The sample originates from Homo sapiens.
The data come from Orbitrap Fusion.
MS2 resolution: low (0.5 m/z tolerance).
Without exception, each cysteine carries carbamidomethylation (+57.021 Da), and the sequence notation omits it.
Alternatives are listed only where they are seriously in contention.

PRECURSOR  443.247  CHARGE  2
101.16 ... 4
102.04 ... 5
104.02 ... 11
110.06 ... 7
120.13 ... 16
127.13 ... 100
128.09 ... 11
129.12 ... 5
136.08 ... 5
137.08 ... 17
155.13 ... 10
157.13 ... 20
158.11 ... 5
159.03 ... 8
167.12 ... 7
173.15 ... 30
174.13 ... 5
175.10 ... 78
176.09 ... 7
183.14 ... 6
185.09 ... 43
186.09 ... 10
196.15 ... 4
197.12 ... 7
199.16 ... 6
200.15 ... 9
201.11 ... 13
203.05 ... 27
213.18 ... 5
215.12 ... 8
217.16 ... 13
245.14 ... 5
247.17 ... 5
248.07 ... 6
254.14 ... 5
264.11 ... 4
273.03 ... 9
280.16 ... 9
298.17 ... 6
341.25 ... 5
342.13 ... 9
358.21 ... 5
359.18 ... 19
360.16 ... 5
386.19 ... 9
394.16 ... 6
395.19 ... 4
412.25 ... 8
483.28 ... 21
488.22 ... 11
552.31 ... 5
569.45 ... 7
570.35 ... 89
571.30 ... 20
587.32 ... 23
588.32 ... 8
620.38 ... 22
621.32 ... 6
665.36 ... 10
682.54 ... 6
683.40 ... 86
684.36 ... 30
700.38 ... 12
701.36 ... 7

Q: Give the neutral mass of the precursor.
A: (m/z − 1.00728) × 2 = 884.479 Da.

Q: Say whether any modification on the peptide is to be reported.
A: Yes, a heavy SILAC label on R8.

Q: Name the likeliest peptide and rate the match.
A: AMLSANIR[+10.0083]
Chance of being right: 99%

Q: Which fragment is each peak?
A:
  570.35 y5
  683.40 y6
  175.10 a2
  185.09 y1
  684.36 y6 iso1
  203.05 b2
  483.28 y4
  571.30 y5 iso1
  104.02 immonium M
  665.36 y6-H2O
  342.13 y6 2+
  280.16 y2-H2O
  412.25 y3
  701.36 b7
  167.12 y1-H2O
  394.16 y3-H2O
  552.31 y5-H2O

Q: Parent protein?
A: Clathrin heavy chain 2 (CLTCL1, P53675), residues 669 to 676 (shared; other genes: 1).

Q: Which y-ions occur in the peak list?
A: y1, y3, y4, y5 and y6.

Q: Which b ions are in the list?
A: b2 and b7.

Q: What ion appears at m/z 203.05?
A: m/z 203.05 is labelled b2, which refers to the first 2 residues (AM), charge 1+.